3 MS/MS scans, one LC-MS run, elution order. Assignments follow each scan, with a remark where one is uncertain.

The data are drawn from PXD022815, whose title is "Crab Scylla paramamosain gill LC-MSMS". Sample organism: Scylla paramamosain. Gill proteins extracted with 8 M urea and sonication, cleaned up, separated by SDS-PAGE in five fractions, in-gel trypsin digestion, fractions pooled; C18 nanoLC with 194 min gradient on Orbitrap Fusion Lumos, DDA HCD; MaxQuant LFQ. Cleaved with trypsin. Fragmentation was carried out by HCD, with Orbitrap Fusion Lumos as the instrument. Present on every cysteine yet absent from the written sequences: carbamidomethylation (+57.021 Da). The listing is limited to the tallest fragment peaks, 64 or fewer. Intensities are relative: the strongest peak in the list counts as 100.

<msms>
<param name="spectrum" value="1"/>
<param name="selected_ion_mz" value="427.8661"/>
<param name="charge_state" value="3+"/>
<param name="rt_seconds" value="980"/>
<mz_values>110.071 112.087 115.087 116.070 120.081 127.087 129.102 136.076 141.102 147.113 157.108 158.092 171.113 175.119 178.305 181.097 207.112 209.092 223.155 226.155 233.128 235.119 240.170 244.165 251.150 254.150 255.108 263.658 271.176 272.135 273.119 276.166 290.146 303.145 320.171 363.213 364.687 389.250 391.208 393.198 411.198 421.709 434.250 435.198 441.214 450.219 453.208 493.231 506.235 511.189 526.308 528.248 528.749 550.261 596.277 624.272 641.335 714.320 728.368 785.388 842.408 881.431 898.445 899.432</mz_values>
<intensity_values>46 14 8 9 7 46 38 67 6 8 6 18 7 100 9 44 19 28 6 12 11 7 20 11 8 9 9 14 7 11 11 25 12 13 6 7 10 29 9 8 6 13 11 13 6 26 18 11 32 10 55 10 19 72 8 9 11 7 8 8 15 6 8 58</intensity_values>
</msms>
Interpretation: EPAYRDPYDR (98%)
Fragment assignments: 175.12 y(1), 290.15 y(2), 453.21 y(3), 550.26 y(4), 411.20 y(6)²⁺, 528.25 y(8)²⁺, 157.11 y(1)-H2O, 158.09 y(1)-NH3, 272.14 y(2)-H2O, 273.12 y(2)-NH3, 435.20 y(3)-H2O, 209.09 b(2)-H2O, 714.32 b(6)-H2O, 391.21 internal-AYR, 506.24 internal-AYRD, 112.09 imm(R-NH3), 136.08 imm(Y)

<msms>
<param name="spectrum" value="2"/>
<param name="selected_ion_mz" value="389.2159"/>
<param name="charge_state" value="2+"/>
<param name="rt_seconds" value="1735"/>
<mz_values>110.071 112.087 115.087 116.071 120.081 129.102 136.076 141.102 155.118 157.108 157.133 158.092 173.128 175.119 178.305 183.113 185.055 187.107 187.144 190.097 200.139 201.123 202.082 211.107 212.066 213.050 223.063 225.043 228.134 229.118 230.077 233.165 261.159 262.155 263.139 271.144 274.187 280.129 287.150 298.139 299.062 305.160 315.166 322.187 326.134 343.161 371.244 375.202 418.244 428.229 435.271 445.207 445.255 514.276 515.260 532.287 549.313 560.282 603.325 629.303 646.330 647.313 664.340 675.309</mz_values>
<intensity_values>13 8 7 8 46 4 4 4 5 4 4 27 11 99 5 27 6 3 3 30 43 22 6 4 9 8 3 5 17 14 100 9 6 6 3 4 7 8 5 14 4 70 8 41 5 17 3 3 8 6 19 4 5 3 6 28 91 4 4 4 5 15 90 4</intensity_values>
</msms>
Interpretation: no peptide assigned

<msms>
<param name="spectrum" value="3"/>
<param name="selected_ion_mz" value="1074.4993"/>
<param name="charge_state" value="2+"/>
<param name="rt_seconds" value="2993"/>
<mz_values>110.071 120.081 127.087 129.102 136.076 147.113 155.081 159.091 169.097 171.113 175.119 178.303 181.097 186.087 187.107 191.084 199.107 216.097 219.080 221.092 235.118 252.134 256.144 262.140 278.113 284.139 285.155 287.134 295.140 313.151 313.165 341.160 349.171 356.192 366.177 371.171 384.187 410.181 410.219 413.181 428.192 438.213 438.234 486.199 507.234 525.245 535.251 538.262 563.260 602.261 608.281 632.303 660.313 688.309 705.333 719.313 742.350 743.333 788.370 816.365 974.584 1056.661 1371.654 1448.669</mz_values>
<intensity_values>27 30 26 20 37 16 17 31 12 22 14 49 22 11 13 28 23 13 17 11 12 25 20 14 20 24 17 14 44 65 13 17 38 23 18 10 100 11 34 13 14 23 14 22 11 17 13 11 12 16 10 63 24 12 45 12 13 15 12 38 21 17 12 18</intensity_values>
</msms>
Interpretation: M[+15.9949]APTNAVPPGWSYQPWSDK (85%)
Fragment assignments: 147.11 y(1), 262.14 y(2), 349.17 y(3), 535.25 y(4), 632.30 y(5), 219.08 b(2), 602.26 b(6), 129.10 y(1)-H2O, 742.35 y(6)-H2O, 743.33 y(6)-NH3, 155.08 b(2)-CH4SO, 252.13 b(3)-CH4SO, 538.26 b(6)-CH4SO, 191.08 a(2), 285.16 internal-NAV, 287.13 internal-TNA, 295.14 internal-PTN-H2O, 313.15 internal-PTN, 341.16 internal-PGW, 371.17 internal-PWS, 384.19 internal-APTN, 428.19 internal-PGWS, 438.21 internal-PPGW, 486.20 internal-PWSD, 525.25 internal-PPGWS, 688.31 internal-PPGWSY, 719.31 internal-PGWSYQ, 136.08 imm(Y), 159.09 imm(W)